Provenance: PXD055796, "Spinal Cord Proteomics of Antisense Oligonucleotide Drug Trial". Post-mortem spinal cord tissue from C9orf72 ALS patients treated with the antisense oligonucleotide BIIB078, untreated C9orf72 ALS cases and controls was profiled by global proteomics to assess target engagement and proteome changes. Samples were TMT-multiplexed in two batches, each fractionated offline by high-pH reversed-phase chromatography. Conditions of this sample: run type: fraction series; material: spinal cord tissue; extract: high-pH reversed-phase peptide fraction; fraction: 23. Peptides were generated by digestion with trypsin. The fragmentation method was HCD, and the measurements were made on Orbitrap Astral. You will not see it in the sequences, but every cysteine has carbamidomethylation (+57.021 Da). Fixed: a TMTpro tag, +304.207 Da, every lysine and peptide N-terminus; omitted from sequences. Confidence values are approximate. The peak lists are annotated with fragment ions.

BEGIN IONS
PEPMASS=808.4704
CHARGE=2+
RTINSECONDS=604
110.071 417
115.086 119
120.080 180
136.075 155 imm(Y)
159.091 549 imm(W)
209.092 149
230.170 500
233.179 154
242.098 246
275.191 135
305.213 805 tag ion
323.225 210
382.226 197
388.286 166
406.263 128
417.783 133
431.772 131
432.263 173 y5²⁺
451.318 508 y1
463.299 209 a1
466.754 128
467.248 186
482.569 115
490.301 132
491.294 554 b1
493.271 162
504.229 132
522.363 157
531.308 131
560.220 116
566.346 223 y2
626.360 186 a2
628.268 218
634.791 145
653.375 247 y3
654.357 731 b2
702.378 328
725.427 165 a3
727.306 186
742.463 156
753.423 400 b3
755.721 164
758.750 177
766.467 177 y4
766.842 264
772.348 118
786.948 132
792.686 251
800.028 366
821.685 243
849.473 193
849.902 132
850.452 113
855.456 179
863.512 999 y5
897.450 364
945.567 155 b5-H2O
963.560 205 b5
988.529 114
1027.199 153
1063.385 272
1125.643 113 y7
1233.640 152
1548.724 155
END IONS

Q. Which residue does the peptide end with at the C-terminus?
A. Lysine (K)

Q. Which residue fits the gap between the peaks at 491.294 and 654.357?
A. Observed 163.063, residue mass 163.063, matched to tyrosine (Y).

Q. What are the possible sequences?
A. WYVPLSDK
Certainty: near certain
Alternatives: nothing close

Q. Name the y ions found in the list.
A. y1, y2, y3, y4, y5 and y7.

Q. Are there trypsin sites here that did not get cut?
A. Zero.